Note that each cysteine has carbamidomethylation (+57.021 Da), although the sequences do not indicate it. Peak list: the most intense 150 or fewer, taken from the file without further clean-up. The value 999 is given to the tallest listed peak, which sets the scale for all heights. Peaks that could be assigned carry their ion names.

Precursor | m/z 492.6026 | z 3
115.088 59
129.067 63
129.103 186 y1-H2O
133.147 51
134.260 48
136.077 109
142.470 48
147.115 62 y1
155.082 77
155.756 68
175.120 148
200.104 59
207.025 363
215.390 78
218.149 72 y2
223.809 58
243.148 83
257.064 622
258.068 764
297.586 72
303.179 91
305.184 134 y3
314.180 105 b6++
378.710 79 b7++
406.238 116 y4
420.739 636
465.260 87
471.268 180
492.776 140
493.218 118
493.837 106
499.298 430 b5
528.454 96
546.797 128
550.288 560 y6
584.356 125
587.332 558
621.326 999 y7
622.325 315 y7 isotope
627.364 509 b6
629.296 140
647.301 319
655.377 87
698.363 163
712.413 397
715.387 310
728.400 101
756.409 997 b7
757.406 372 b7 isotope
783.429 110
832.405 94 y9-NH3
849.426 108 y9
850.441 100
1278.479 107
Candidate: RLASAQEVAGSTSAK - confident, 99%
Mods: none | Precursor error: +8.1 ppm | Matched intensity: 43% | Measured neutral mass: 1474.786 Da | Residues whose order the peaks leave open: R1-A5, G10-S11

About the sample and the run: The sample derives from Homo sapiens. The data were collected using HCD fragmentation.